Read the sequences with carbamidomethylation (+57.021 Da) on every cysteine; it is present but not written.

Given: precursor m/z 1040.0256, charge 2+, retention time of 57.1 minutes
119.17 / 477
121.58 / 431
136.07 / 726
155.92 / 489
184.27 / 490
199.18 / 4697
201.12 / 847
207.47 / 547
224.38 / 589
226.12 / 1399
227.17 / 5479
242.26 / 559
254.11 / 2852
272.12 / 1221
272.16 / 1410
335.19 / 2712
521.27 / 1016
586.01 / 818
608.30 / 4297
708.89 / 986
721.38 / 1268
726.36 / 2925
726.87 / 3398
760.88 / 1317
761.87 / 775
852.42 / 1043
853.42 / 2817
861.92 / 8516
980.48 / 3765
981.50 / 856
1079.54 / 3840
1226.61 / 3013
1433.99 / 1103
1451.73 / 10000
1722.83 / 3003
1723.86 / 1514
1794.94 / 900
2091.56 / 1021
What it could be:
#1 LLEPSSPQFVQMLSWTSK as its M+1 isotope (confidence 90%)
Modifications: none
Molecular formula: C95H148N22O28S
Intensity explained: 80%
From protein: Fanconi anemia group I protein (FANCI, Q9NVI1)
Protein positions: 995-1012
Measured neutral mass: 2078.037 Da (M+1 peak)
Residues whose order the peaks leave open: P4-S6, P7-Q8, T16-K18
Annotation:
a2: 199.18
int. LS: 201.12
int. PQ: 226.12
b2: 227.17
int. PSS-H2O: 254.11
int. PSS: 272.12
y3: 335.19
y4: 521.27
y5: 608.30
y6: 721.38
y12 2+: 726.36
y13-H2O 2+: 760.88
y7: 852.42
y7 iso1: 853.42
y15 2+: 861.92
y8: 980.48
b9-H2O: 981.50
y9: 1079.54
y10: 1226.61
y12: 1451.73
y15: 1722.83

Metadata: In terms of species, the sample is from Homo sapiens. For digestion, trypsin was used. The spectra were recorded with HCD fragmentation.